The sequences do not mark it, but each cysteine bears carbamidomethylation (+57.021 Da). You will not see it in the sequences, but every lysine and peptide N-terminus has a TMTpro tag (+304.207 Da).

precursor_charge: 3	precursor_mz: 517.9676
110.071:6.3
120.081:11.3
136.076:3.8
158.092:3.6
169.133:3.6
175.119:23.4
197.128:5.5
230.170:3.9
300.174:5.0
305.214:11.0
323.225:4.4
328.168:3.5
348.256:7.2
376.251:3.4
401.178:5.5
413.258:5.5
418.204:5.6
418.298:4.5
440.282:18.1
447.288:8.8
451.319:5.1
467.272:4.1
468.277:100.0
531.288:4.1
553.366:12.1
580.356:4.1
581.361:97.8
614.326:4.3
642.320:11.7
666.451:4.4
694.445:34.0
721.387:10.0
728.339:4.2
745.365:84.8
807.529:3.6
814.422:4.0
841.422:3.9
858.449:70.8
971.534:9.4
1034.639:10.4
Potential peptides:
1) YIILMT(-h2o)LQDR: 90%
Chemical formula: C65[13C]7H119N15[15N]2O18S
Share of listed intensity explained: 83%
Residues whose order the peaks leave open: Q8-D9
Peaks accounted for: 136.076 -> Y immonium, 158.092 -> y1-NH3, 169.133 -> internal-T(-h2o)L-CO, 175.119 -> y1, 197.128 -> internal-T(-h2o)L, 305.214 -> intact tag, 328.168 -> internal-LMT(-h2o), 401.178 -> y3-NH3, 418.204 -> y3, 440.282 -> a1, 468.277 -> b1, 531.288 -> y4, 553.366 -> a2, 581.361 -> b2, 614.326 -> y5, 666.451 -> a3, 694.445 -> b3, 728.339 -> y6-NH3, 745.365 -> y6, 807.529 -> b4, 841.422 -> y7-NH3, 858.449 -> y7, 971.534 -> y8

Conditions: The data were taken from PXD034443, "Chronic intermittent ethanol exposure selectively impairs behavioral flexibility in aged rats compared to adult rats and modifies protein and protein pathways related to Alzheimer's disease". Species sampled: Rattus norvegicus. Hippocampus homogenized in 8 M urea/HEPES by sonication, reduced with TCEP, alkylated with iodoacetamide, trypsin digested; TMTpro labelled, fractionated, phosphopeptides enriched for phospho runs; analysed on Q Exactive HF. Experimental condition: material: hippocampus; time: aged (70 weeks old at start); tmt mix: ethanol gavage and water gavage rats; fraction: 21. Protein digestion was performed with trypsin. Spectra from Q Exactive HF.